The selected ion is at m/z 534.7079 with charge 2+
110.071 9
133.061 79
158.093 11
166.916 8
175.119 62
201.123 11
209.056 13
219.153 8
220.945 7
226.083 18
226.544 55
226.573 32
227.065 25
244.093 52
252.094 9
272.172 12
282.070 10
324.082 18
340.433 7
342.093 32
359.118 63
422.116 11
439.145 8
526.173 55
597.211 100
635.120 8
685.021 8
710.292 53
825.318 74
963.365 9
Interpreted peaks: y(5) = 597.211, y(7) = 825.318, b(3) = 359.118, y(1) = 175.119, y(4) = 526.173, y(6) = 710.292, b(2) = 244.093, b(3)-NH3 = 342.093, b(2)-NH3 = 227.065, b(2)-H2O = 226.083, y(3)-NH3 = 422.116, y(1)-NH3 = 158.093, y(3) = 439.145
Possible sequences: {"DQDLASC(+45.99)DR": "99%"}
Monoisotopic mass: 1067.4012 Da
Intensity explained: 65%
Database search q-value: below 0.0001
Species: Homo sapiens

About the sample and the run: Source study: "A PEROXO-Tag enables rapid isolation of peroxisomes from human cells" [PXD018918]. Source species: Homo sapiens. Sample details: strain: HEK293T; material: whole-cell lysate; extract: none (whole-cell digest); pool: Control-PEROXO and HA-PEROXO cells combined, high pH fractionated. Digestion of the proteins employed trypsin. Recorded on Q Exactive HF-X.